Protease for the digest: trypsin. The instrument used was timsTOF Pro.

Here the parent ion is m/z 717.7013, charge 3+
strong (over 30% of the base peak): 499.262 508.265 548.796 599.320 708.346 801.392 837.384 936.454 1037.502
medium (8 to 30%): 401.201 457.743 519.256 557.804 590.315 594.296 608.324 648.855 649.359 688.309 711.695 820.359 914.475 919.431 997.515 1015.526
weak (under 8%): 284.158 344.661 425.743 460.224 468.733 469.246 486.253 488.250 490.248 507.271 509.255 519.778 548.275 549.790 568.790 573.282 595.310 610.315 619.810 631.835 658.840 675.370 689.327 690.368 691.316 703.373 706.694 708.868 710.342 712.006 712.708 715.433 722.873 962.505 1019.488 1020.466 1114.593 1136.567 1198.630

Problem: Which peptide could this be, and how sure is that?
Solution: M[+15.9949]RPATDILTVTVENSQGFR
Estimated confidence: 0.99
Also possible: none close

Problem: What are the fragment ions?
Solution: y7 = 837.384 | b7 = 801.392 | b9-H2O++ = 499.262 | y9 = 1037.502 | y8 = 936.454 | b11-H2O++ = 599.320 | b10-H2O++ = 548.796 | y6 = 708.346 | b9++ = 508.265 | b11++ = 608.324 | b6 = 688.309 | b8 = 914.475 | b9 = 1015.526 | b9-H2O = 997.515 | b3 = 401.201 | b12-H2O++ iso1 = 649.359 | b10++ = 557.804 | b12-H2O++ = 648.855 | b8++ = 457.743 | y7-NH3 = 820.359 | precursor-H2O+++ = 711.695 | y5 = 594.296 | y9++ = 519.256 | y8-NH3 = 919.431 | y10 = 1136.567 | y10++ = 568.790 | y9-NH3 = 1020.466 | b6++ = 344.661 | y9-H2O = 1019.488 | y4 = 507.271 | y8++ = 468.733 | y8-NH3++ = 460.224 | b10 = 1114.593 | b11-NH3 = 1198.630 | b5 = 573.282 | y11-H2O++ = 610.315 | y6-NH3 = 691.316 | y4-NH3 = 490.248

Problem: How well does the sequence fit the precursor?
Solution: Calculated m/z 717.7003 implies an error of +1.4 ppm.